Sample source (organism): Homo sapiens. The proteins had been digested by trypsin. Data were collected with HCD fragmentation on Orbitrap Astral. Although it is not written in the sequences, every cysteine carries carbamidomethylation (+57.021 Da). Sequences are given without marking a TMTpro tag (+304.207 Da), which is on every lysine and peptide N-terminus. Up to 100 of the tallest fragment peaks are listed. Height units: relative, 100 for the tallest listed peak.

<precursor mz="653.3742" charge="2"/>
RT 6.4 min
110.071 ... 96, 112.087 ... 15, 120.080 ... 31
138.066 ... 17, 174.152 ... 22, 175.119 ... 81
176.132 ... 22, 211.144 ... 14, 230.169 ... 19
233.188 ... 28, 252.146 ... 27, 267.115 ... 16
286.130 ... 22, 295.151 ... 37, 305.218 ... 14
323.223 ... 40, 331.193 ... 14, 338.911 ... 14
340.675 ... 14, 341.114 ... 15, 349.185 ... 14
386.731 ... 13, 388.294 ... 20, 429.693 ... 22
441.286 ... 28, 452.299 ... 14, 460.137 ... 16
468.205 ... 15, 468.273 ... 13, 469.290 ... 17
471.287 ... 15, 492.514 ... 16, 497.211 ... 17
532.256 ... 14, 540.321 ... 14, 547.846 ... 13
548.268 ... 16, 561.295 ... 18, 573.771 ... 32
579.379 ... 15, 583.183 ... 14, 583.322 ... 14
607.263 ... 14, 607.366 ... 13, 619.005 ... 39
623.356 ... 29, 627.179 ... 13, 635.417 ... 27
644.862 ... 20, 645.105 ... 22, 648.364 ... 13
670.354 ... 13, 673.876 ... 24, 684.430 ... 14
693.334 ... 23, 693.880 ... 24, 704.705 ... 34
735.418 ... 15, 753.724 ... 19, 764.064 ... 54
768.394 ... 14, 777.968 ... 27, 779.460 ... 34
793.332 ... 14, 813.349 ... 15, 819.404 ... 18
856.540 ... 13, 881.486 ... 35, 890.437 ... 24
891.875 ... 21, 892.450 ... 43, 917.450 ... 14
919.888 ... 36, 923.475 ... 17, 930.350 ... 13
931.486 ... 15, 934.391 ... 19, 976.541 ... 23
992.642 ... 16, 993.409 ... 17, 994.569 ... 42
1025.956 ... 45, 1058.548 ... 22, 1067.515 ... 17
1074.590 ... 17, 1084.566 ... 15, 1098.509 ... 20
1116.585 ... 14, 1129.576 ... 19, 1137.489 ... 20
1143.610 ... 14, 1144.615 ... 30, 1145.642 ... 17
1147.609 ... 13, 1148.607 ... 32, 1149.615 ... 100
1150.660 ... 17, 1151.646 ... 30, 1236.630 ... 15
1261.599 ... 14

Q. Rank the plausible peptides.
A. MFNALIHR (high, 95%)

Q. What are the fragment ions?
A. [(175.119, "y1"), (583.322, "b2"), (881.486, "b5"), (994.569, "b6"), (295.151, "y2-NH3"), (644.862, "precursor-NH3²⁺"), (110.071, "imm. H"), (112.087, "imm. R-NH3"), (120.080, "imm. F")]

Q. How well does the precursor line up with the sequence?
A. That is an error of -0.7 ppm, since the calculated m/z is 653.3747.